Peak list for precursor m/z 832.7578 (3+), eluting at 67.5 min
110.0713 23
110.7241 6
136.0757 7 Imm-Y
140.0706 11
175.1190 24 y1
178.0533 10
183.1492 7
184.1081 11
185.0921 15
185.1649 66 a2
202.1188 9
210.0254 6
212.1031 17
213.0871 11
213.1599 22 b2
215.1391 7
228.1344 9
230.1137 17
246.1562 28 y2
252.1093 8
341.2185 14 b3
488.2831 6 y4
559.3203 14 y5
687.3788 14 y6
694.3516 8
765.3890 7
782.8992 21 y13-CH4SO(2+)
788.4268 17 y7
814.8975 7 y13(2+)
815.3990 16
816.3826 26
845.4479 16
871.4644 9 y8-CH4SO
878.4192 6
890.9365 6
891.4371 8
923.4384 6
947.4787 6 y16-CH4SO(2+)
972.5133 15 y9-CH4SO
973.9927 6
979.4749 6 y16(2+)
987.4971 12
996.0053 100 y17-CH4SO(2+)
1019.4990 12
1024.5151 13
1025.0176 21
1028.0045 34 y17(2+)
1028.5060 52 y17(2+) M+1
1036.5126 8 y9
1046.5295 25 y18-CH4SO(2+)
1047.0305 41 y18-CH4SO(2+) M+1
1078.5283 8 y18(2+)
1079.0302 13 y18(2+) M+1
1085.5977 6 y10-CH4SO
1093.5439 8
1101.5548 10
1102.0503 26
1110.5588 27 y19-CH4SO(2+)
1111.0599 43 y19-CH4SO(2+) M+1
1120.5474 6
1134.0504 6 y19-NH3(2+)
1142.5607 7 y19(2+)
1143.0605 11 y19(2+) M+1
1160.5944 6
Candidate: LVQTPLTDRC(cam)YLTM(ox)TQALEAR
Posterior probability: 99%
Molecular formula: C106H178N30O35S2
Calculated mass: 2495.2512 Da
Share of listed intensity explained: 63%
Backbone bonds with an ion: 12 of 20
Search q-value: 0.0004
Protein: Cytoplasmic dynein 1 heavy chain 1 (Dync1h1, Q9JHU4)
Protein positions: 1877-1897
Taxon: Mus musculus
Residues whose order the peaks leave open: L1-V2, L6-D8, R9-L12, T13-M14, L18-E19

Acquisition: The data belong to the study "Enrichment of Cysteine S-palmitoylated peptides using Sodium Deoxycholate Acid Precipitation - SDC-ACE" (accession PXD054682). Organisms in this study: Acyrthosiphon pisum and Mus musculus. Conditions of this sample: material: tissue membrane protein fraction (pooled TMT mix of six tissues); tmt channels: kidney, heart, brain, liver, brown adipose tissue, white adipose tissue (2 replicates each), tissue mixture; extract: SDC-ACE enriched de-palmitoylated peptides; method: TMTpro labelling, high pH RP fractionation, Orbitrap Exploris 480, HCD; fraction: high pH fraction 05. Cleaved with trypsin. Fragmentation | HCD.